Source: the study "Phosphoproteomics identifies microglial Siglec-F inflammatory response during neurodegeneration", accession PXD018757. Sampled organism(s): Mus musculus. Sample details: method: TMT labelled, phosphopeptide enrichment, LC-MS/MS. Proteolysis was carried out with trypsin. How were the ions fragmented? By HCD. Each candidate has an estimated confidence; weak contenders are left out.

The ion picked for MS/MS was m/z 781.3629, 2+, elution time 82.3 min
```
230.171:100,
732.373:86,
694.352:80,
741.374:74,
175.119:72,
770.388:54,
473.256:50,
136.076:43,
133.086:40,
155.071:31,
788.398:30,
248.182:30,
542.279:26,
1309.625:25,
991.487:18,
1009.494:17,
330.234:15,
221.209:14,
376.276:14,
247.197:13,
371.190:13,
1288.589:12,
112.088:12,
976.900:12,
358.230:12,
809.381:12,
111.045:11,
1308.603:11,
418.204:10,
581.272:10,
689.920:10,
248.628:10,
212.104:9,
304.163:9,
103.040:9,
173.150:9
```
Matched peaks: 175.119 (y1 +R) | 304.163 (y2 +E) | 418.204 (y3 +N) | 581.272 (y4 +Y) | 694.352 (y5 +I) | 809.381 (y6 +D) | 358.230 (b1 +[TMT6plex]-Q) | 473.256 (b2 +D) | 991.487 (y8-H3PO4) | 542.279 (b3-H3PO4) | 770.388 (b5-H3PO4) | 330.234 (a1) | 732.373 (precursor-H3PO4^2) | 112.088 (immonium R-NH3) | 136.076 (immonium Y) | 230.171 (tag ion)
Top hit: [TMT6plex]-QDS[Phospho]LDIYNER (0.99)
Mods: a TMT 6/10/11-plex tag on the N-terminus and phosphorylation on S3
Chemical formula: C60[13C]4H102N16[15N]O26P
Calculated mass: 1560.7024 Da
Mass error: +5.7 ppm
Matched intensity: 61%
Protein's organism: Mus musculus
Measured neutral mass: 1560.711 Da